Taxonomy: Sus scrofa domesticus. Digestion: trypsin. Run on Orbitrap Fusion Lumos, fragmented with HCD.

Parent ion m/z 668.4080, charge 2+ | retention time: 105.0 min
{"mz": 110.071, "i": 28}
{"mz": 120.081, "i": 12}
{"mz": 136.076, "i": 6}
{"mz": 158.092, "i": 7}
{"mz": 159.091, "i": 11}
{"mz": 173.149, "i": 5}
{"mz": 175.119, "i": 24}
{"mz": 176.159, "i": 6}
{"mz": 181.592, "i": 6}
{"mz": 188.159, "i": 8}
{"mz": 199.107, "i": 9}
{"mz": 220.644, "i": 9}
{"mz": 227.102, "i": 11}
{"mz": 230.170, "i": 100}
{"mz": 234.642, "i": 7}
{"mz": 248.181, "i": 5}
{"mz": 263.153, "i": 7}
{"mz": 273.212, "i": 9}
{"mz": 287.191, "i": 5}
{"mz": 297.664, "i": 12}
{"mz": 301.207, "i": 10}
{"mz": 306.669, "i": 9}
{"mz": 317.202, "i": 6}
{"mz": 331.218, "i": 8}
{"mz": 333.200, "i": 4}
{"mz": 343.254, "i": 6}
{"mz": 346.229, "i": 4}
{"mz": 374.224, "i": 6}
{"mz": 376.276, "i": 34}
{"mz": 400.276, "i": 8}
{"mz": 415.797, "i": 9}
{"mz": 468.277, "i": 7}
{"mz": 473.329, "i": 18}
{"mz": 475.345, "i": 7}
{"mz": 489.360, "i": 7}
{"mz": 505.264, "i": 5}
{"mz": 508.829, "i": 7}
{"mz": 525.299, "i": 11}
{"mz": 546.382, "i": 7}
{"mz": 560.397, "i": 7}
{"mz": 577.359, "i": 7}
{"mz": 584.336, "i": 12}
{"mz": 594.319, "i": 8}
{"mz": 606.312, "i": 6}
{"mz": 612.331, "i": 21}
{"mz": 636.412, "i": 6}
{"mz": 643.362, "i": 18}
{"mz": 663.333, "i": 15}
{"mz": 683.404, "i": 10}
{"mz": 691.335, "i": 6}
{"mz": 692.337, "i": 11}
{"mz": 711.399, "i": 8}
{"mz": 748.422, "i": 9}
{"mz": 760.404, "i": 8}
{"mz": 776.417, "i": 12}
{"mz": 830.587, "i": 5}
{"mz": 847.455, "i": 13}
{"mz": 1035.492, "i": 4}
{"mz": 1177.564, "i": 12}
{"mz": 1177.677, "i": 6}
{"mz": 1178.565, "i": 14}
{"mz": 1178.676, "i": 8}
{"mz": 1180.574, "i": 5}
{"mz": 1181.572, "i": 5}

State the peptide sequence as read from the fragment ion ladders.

The precursor's neutral mass is 1334.801 Da, given m/z 668.4080 and charge 2+.

From a start of water plus a proton (19.018), the y ions read from the C-terminal end:
y1 376.276: +357.258 = K(+229.16)
y2 489.360: +113.084 = L/I
y3 560.397: +71.037 = A
Step from the final y ion to the whole peptide (MH+): 775.41 = a gap, not read here

With a proton (1.007) as the starting point, the b ladder from the N-terminus reads:
b1 287.191: +286.184 = G with the terminal +229.16
b2 374.224: +87.033 = S
b3 505.264: +131.040 = M
b4 606.312: +101.048 = T
b5 663.333: +57.021 = G
b6 776.417: +113.084 = L/I
b7 847.455: +71.038 = A
Difference between MH+ less water and the last b ion: 470.34 = a gap, perhaps K(+229.16) + L/I

The match is the peptide [TMT6plex]-GSMTGLALK[TMT6plex]. Its calculated mass is 1334.800 Da. Caveat: nothing in these steps tells L from I.

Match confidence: 99%
Fragment ions: 230.170 whole tag | 287.191 b1 | 346.229 a2 | 374.224 b2 | 376.276 y1 | 489.360 y2 | 505.264 b3 | 560.397 y3 | 606.312 b4 | 663.333 b5 | 748.422 a6 | 776.417 b6 | 847.455 b7
Probable co-eluting peptide: [TMT6plex]-THGSVPPPEFDSGVDTFSVHADK[TMT6plex]PK[TMT6plex] [z=5] - 468.277 b2 | 473.329 y2 | 525.299 b3 | 612.331 b4 | 711.399 b5 | 830.587 y3